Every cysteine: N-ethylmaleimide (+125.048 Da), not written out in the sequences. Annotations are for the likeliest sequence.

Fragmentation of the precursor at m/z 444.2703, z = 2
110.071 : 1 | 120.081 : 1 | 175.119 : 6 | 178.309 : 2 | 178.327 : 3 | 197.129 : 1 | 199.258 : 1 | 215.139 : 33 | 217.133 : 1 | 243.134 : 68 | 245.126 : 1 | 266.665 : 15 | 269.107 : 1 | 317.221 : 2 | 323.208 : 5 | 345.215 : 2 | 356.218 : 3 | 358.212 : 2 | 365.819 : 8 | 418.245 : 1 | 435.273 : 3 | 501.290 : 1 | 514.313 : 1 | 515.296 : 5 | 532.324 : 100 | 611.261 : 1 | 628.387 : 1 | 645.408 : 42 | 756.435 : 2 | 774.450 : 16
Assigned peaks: y4 = 532.32, b2 = 243.13, y5 = 645.41, a2 = 215.14, y6 = 774.45, y4^2 = 266.67, y1 = 175.12, y5^2 = 323.21, y4-NH3 = 515.30, y3 = 435.27, b3 = 356.22, y6-H2O = 756.44, internal-LPF = 358.21, y3-NH3 = 418.25, internal-PF = 245.13, y4-H2O = 514.31, imm. F = 120.08, internal-PF-CO = 217.13, y5-NH3 = 628.39
Top candidate: LELPFIR
Reliability: 0.75
Next best: LEIPFLR (0.20)
Mass alone cannot separate the I and L versions.
Neutral mass: 886.526 Da

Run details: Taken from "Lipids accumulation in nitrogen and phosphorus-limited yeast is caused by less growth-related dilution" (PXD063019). Species listed for the study: Yarrowia lipolytica and Rhodotorula toruloides. Protein cleavage by trypsin. Precursors were fragmented using HCD.